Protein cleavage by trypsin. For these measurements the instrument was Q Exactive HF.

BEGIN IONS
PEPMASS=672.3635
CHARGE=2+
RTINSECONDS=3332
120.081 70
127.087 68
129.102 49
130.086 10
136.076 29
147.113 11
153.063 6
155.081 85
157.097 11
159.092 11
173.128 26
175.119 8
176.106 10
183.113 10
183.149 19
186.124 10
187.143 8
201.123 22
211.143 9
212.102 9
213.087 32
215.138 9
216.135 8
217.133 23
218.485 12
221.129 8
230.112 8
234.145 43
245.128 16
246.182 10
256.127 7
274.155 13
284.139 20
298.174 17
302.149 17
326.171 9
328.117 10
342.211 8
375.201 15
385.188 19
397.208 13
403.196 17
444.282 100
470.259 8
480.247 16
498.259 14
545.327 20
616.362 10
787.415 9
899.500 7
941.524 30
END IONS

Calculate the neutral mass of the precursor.
It is 1342.712 Da, since (m/z − 1.00728) × 2 gives that value.

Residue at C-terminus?
That is lysine (K).

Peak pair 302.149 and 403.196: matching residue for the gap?
The spacing of 101.047 matches threonine (T), whose residue mass is 101.048.

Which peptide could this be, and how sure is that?
  GPFTPDLATPISK	0.99

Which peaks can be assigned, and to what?
444.282 = y_4, 155.081 = b_2, 120.081 = imm F, 127.087 = a_2, 129.102 = y_1-H2O, 234.145 = y_2, 213.087 = int PD, 941.524 = y_9, 173.128 = int IS-CO, 217.133 = int PF-CO, 201.123 = int IS, 284.139 = b_3-H2O, 545.327 = y_5, 385.188 = b_4-H2O, 183.149 = int PI-CO, 302.149 = b_3, 298.174 = int PIS, 403.196 = b_4, 245.128 = int PF, 375.201 = a_4, 397.208 = int PDLA, 274.155 = a_3, 147.113 = y_1, 130.086 = y_1-NH3, 616.362 = y_6, 183.113 = int IS-H2O, 326.171 = int PDL, 211.143 = int PI, 216.135 = y_2-H2O